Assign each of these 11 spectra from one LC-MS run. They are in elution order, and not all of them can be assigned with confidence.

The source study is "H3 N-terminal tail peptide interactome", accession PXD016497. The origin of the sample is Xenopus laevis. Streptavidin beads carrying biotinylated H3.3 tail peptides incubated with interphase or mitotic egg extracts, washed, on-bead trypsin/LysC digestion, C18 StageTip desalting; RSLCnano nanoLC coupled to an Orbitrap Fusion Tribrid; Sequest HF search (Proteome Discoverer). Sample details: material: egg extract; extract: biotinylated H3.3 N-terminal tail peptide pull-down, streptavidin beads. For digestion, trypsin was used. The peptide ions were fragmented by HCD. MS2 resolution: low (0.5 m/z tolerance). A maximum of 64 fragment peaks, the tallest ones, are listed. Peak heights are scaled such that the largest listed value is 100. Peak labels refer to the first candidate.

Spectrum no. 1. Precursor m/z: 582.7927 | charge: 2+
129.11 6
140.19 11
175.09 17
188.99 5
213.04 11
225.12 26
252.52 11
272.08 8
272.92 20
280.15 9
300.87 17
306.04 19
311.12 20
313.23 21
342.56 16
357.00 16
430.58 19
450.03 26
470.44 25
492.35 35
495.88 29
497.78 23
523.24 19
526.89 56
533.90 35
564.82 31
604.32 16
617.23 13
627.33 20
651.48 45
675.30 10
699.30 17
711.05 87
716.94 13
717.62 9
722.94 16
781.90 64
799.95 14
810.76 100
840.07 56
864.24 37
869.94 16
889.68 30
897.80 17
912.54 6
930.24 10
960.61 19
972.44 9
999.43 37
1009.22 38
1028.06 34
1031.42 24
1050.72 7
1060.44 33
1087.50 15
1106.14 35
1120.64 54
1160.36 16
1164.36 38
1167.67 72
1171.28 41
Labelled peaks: none made
Putative peptide: none found

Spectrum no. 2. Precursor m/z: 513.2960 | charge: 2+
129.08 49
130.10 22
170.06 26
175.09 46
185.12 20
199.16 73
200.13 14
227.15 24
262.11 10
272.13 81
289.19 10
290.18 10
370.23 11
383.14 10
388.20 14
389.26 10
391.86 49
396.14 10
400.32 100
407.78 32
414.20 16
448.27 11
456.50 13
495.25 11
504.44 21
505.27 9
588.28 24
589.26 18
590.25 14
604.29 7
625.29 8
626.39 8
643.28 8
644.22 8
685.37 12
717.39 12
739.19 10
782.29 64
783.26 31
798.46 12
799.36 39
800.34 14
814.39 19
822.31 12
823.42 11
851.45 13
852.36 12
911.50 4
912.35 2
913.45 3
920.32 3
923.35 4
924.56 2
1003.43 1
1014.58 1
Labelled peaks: none made
Putative peptide: not identified

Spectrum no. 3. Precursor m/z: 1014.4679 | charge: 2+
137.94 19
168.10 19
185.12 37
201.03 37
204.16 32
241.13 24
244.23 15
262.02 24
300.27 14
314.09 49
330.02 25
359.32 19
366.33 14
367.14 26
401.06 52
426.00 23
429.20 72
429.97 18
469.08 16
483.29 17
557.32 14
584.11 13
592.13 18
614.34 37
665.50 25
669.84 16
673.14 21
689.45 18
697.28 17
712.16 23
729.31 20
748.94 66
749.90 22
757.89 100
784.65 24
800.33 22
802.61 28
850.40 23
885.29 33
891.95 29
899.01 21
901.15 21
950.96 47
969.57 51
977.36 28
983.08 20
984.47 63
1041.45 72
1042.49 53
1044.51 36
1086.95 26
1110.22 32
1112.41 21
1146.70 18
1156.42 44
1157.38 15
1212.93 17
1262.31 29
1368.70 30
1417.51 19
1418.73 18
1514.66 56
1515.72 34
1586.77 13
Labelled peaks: 429.20 = y4, 557.32 = y5 +Q, 614.34 = y6 +G, 729.31 = y7 +D, 800.33 = y8 +A, 984.47 = y10 +PS, 1041.45 = y11 +G, 1156.42 = y12 +D, 1417.51 = y14 +NF, 1514.66 = y15 +P, 757.89 = y15^2+, 185.12 = b2 +LA, 314.09 = b3 +E, 1044.51 = b10, 168.10 = b2-17, 697.28 = a7, 1042.49 = y11 M+1, 1157.38 = y12 M+1, 1515.72 = y15 M+1
Putative peptide: LAEEAPNFDGPSADGQPGQK [0.99]
Error: -1.0 ppm

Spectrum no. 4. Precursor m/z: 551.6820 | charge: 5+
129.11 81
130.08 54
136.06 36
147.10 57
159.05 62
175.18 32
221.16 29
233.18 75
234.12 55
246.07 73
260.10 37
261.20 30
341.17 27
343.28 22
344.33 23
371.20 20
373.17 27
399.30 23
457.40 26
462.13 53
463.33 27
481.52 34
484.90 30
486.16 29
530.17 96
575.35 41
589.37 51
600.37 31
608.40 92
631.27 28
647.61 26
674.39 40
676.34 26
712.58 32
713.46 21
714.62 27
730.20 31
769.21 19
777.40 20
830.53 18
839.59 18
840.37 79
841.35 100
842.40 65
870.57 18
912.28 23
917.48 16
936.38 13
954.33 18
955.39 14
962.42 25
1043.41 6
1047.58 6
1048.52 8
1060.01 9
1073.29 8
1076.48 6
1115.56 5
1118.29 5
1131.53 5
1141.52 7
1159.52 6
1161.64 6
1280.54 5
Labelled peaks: 147.10 = y1 +K, 246.07 = y2 +V, 1048.52 = y10, 575.35 = y11^2+ +T, 840.37 = y15^2+, 917.48 = b8, 730.20 = b13^2+, 129.11 = y1-18, 373.17 = y4-17, 1131.53 = y11-18, 1047.58 = a10, 159.05 = imm(W)
Putative peptide: QESSSWVLSALRNFTQRSDTAGSVK [0.80]

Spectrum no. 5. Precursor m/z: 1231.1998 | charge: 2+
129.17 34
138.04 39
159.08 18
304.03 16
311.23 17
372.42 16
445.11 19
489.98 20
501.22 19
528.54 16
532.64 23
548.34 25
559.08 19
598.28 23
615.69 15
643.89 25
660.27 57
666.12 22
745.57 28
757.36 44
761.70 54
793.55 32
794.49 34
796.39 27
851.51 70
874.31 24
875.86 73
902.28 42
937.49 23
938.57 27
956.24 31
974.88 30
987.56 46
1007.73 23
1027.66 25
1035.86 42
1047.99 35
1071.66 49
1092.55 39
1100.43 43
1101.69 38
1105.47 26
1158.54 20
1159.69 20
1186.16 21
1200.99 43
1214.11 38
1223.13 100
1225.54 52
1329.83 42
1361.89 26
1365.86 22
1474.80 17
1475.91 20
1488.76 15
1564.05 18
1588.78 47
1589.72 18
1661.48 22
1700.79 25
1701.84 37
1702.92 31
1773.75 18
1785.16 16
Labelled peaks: 445.11 = y4, 660.27 = y7 +GAS, 874.31 = y9 +LT, 987.56 = y10 +I, 1100.43 = y11 +I, 1361.89 = b12, 1474.80 = b13 +I, 794.49 = b14^2+ +I, 1700.79 = b15 +L, 129.17 = y1-18, 1223.13 = p-17^2+, 1475.91 = b13 M+1
Putative peptide: LGQRVIQVENSHIILTGASALNK [0.90]
Error: +1.5 ppm | Protein: acetyl-CoA carboxylase (LOC108715603, A0A1L8HZX3) | Protein positions: 1913-1935

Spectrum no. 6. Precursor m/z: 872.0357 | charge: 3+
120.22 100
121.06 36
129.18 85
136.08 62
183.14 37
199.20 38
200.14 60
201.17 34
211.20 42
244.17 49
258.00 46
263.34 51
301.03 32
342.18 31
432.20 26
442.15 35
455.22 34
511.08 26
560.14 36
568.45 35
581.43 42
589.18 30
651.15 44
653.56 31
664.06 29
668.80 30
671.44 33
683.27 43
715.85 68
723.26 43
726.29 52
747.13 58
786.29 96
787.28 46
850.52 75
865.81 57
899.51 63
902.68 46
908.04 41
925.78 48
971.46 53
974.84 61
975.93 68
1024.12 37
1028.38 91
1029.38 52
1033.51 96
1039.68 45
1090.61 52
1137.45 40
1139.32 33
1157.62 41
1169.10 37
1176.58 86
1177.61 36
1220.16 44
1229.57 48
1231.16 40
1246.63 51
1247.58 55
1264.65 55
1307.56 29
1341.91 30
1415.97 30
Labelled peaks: 263.34 = y2 +FP, 671.44 = b5, 786.29 = b6 +D, 899.51 = b7 +L, 1028.38 = b8 +E, 1246.63 = b10 +FA, 1090.61 = b18^2+, 1176.58 = b20^2+ +DG, 120.22 = imm(F), 787.28 = b6 M+1, 1029.38 = b8 M+1
Putative peptide: EREQQDLEFAKEMAEDDDDGFP [0.90]
Error: +1.5 ppm

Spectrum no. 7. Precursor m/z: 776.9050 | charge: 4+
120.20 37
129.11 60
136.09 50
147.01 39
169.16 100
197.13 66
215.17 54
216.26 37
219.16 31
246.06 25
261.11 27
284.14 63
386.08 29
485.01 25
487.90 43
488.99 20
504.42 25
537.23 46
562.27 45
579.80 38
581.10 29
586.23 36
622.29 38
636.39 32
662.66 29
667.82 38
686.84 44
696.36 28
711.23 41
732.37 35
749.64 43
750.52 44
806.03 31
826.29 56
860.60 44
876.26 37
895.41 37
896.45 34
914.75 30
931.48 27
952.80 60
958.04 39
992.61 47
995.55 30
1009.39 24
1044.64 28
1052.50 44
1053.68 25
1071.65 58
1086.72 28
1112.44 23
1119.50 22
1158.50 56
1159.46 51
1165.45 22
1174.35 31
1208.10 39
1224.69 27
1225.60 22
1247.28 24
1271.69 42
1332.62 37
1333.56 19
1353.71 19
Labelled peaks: none made
Putative peptide: none found

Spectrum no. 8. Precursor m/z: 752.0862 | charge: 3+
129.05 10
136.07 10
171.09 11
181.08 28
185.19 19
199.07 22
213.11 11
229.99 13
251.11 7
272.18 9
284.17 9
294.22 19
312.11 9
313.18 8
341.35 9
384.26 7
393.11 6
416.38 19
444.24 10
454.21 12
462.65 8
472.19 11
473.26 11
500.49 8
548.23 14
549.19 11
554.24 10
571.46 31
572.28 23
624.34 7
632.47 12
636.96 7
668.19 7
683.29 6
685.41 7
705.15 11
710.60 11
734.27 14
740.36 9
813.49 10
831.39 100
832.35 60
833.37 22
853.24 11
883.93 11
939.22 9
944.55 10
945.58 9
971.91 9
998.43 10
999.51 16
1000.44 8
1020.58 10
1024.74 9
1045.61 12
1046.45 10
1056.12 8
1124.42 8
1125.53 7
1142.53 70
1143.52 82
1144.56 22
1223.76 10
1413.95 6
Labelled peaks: 548.23 = y6, 734.27 = y7 +W, 831.39 = y8 +P, 416.38 = y8^2+, 944.55 = y9 +L, 1045.61 = y10 +T, 1142.53 = y11 +P, 185.19 = b2 +IA, 272.18 = b3 +S, 472.19 = b5 +SI, 999.51 = b11, 500.49 = b11^2+, 998.43 = b21^2+, 129.05 = y1-18, 683.29 = y14-18^2+, 454.21 = b5-18, 624.34 = b7-18, 444.24 = y5-17 or a5, 571.46 = b6 or y11^2+, 832.35 = y8 M+1, 1000.44 = b11 M+1, 1046.45 = y10 M+1
Putative peptide: IASSIVAQTAGIPTLPWSGSGLK [0.99]
Error: -0.0 ppm

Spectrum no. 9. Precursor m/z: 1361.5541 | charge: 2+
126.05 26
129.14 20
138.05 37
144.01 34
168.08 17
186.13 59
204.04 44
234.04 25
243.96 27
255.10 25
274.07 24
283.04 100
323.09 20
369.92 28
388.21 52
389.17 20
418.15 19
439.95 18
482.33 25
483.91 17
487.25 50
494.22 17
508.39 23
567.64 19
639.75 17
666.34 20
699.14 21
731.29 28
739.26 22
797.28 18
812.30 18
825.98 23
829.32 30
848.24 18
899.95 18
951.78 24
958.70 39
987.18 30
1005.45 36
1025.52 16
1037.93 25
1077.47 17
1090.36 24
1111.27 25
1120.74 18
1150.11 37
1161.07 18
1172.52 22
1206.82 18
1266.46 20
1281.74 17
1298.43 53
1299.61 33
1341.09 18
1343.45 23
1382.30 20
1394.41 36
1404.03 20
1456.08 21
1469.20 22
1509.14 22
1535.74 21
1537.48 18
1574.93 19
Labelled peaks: none made
Putative peptide: unknown

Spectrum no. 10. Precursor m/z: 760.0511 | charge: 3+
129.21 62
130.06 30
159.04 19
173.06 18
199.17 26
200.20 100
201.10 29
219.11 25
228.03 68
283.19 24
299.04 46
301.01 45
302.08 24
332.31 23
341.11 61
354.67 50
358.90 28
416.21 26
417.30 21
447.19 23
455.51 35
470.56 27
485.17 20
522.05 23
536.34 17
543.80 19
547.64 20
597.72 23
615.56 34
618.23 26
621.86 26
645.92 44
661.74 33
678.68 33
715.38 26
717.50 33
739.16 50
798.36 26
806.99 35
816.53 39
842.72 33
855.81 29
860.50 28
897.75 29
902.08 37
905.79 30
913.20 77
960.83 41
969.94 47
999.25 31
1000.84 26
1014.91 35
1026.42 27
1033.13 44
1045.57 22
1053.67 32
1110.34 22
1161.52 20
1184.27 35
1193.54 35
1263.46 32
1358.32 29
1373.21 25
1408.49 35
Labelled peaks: 715.38 = y6, 1045.57 = y9 +NSE, 1408.49 = y12 +TDF, 798.36 = y13^2+ +W, 855.81 = y14^2+ +D, 913.20 = y15^2+ +D, 969.94 = y16^2+ +L, 1026.42 = y17^2+ +L, 228.03 = b2 +NL, 341.11 = b3 +L, 543.80 = b9^2+, 717.50 = b12^2+ +FNS, 200.20 = a2 or y2-18, 159.04 = imm(W)
Putative peptide: NLLLDDWTDFNSEIDRIAK [0.99]
Error: +1.6 ppm | Protein: ubiquitin carboxyl-terminal hydrolase 40 isoform X1 (usp40.L, A0A1L8EWK0) | Protein positions: 1157-1175

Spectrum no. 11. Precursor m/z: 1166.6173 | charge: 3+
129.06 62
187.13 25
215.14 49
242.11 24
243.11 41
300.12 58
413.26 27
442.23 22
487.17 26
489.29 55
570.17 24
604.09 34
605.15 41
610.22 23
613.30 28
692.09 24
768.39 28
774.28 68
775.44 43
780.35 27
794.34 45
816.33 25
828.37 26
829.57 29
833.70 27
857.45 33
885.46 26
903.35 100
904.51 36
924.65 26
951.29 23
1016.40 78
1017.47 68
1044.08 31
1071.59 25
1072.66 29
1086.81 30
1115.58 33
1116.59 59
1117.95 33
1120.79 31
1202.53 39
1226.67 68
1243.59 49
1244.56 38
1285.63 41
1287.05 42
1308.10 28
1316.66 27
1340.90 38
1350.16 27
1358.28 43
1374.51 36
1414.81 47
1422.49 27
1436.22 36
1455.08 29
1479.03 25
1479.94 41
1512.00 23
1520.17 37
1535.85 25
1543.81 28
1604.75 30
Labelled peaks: 489.29 = y4, 604.09 = y5 +D, 774.28 = y7 +GL, 903.35 = y8 +E, 1016.40 = y9 +I, 1115.58 = y10 +V, 1243.59 = y11 +Q, 1202.53 = y21^2+, 1316.66 = y23^2+ +NL, 1422.49 = y25^2+ +LV, 1479.03 = y26^2+ +N, 243.11 = b2 +IE, 300.12 = b3 +G, 413.26 = b4 +L, 768.39 = b7 +QNL, 828.37 = b14^2+, 1071.59 = b19^2+, 129.06 = y1-18, 215.14 = a2, 885.46 = b15^2+ or y8-18, 775.44 = y7 M+1, 904.51 = y8 M+1, 1244.56 = y11 M+1
Putative peptide: IEGLQNLVNLRELYLSDNGIQVIEGLDNNNK [0.99]
Error: +4.0 ppm | Protein: Protein phosphatase 1 regulatory subunit 7 (ppp1r7.L, A0A974CW24) | Protein positions: 266-296